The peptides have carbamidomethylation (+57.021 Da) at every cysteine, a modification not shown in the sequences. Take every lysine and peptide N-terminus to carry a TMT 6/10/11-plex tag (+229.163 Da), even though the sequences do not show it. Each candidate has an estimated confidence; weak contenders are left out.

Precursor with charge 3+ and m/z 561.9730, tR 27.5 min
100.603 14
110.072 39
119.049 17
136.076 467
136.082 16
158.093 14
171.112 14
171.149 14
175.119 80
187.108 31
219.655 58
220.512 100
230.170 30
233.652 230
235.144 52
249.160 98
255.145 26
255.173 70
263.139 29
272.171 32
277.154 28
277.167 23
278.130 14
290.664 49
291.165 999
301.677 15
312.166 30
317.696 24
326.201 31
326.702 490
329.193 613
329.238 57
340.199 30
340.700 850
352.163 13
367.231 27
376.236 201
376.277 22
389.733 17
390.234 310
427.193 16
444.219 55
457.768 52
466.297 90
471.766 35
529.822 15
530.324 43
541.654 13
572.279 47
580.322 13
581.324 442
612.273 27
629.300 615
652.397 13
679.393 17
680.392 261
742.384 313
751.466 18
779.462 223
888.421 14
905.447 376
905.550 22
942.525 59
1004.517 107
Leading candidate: VHDVVYLGQDGPR
Certainty: secure
Alternatives: nothing close
Elemental formula: C72[13C]4H119N20[15N]O22
Theoretical neutral mass: 1682.8943 Da
Precursor error: +1.7 ppm
Share of listed intensity explained: 83%
Source protein: Glycine betaine/L-proline ABC transporter ATP-binding protein (DQK91_00750, A0A6P1ZPP9)
Organism: Oceanidesulfovibrio marinus
Annotated peaks: {"291.165": "b3++", "340.700": "b4++", "629.300": "y6", "329.193": "y3", "136.076": "immonium Y", "581.324": "b3", "905.447": "y8", "742.384": "y7", "390.234": "b5++", "680.392": "b4", "233.652": "b2++", "779.462": "b5", "1004.517": "y9", "249.160": "int YL-CO", "466.297": "b2", "175.119": "y1", "942.525": "b6", "329.238": "b1", "444.219": "y4", "235.144": "int VY-CO", "572.279": "y5", "110.072": "immonium H", "471.766": "b6++", "272.171": "y2", "312.166": "y3-NH3", "230.170": "cleaved tag", "263.139": "int VY", "277.154": "int YL", "612.273": "y6-NH3", "255.145": "y2-NH3", "751.466": "a5", "427.193": "y4-NH3", "278.130": "y5-NH3++", "158.093": "y1-NH3", "171.112": "int LG", "888.421": "y8-NH3", "652.397": "a4", "352.163": "int HDV"}

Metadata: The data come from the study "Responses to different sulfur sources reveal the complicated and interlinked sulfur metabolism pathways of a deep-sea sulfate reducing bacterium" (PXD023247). Sample species: Oceanidesulfovibrio marinus. Sample conditions: run type: fraction series; strain: CS1; material: cells. The peptides come from proteins digested with trypsin. Acquisition: HCD on Q Exactive Plus.